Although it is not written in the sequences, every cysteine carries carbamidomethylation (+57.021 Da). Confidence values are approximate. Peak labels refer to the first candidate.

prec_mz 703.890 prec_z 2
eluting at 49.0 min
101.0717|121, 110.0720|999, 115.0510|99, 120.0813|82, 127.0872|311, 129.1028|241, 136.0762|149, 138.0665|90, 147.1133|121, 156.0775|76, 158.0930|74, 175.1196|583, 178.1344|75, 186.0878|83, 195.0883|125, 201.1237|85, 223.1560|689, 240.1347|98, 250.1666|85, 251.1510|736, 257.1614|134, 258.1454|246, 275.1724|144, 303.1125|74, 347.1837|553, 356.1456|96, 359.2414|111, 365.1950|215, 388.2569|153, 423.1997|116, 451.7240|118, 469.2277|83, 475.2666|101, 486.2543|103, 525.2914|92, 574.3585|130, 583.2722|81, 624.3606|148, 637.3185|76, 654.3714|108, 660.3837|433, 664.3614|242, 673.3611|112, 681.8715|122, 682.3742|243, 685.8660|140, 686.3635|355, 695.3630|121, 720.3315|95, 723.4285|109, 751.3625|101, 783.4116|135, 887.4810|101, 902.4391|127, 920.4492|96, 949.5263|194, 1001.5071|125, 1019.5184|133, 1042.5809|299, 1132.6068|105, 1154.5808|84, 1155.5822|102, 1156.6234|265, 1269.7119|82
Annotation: {"101.0717": "imm(Q)", "110.0720": "imm(H)", "129.1028": "y1-H2O", "147.1133": "y1", "201.1237": "int IS", "223.1560": "a2", "251.1510": "b2", "257.1614": "y2-H2O", "258.1454": "y2-NH3", "275.1724": "y2", "347.1837": "b3-H2O", "356.1456": "int PEE", "365.1950": "b3", "388.2569": "y3", "451.7240": "b8-H2O(2+)", "469.2277": "int PEEI", "574.3585": "y5", "720.3315": "b6", "902.4391": "b8-H2O", "920.4492": "b8", "1001.5071": "b9-H2O", "1019.5184": "b9", "1042.5809": "y9", "1132.6068": "b10", "1156.6234": "y10", "1269.7119": "y11"}
Sequence: HLNPEEISVIQK
Certainty: confident
Formula: C62H103N17O20; Intensity explained: 53%; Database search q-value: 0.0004

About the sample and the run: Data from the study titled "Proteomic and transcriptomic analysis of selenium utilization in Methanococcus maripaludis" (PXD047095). The material is from Methanococcus maripaludis. Recorded for this sample: strain: JJ (DSM 2067); genome: CP026606; material: cells; medium: McSe medium. The peptides come from proteins digested with trypsin. The instrument in this experiment was Q Exactive; ions were fragmented by HCD.